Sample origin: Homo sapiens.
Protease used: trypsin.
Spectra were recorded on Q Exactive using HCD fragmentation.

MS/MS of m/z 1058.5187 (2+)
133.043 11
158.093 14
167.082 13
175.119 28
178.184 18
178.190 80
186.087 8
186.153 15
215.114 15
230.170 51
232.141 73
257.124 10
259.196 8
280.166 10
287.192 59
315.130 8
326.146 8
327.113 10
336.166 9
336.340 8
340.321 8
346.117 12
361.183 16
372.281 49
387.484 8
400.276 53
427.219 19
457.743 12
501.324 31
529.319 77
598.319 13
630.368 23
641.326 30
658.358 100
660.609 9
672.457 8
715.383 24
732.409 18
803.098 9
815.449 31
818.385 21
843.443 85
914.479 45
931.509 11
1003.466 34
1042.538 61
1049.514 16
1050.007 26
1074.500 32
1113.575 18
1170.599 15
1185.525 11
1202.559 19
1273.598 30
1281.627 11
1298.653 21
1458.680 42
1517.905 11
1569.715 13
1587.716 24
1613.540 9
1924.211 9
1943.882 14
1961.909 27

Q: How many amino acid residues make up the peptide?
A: 18 residues in total.

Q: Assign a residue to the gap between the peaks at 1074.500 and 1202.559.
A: The peaks are 128.059 apart, matching glutamine (Q) with residue mass 128.059.

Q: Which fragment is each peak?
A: 175.12 is y1, 232.14 is y2, 361.18 is y3, 818.39 is y7, 1003.47 is y9, 1074.50 is y10, 1202.56 is y11, 1273.60 is y12, 1587.72 is y15, 287.19 is b1, 400.28 is b2, 529.32 is b3, 658.36 is b4, 715.38 is b5, 843.44 is b6, 914.48 is b7, 1042.54 is b8, 1113.58 is b9, 1170.60 is b10, 1298.65 is b11, 1458.68 is b12, 158.09 is y1-NH3, 215.11 is y2-NH3, 641.33 is y6-NH3, 1185.53 is y11-NH3, 1569.72 is y15-H2O, 1281.63 is b11-NH3, 259.20 is a1, 372.28 is a2, 501.32 is a3, 630.37 is a4, 815.45 is a6, 1049.51 is precursor-H2O(2+), 1050.01 is precursor-NH3(2+), 186.09 is internal GQ, 257.12 is internal GQA, 315.13 is internal EGQ, 346.12 is internal GQC[+57.0215], 427.22 is internal PSLE, 133.04 is imm. C(cam), 230.17 is whole tag

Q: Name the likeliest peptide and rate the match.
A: [+229.1629]-GLEEGQAQAGQC[+57.0215]PSLEGR (near certain, 99%)

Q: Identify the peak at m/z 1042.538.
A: The peak at m/z 1042.538 is the ion b8, which here means the first 8 residues (GLEEGQAQ), charge 1+.

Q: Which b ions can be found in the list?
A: b1, b2, b3, b4, b5, b6, b7, b8, b9, b10, b11 and b12.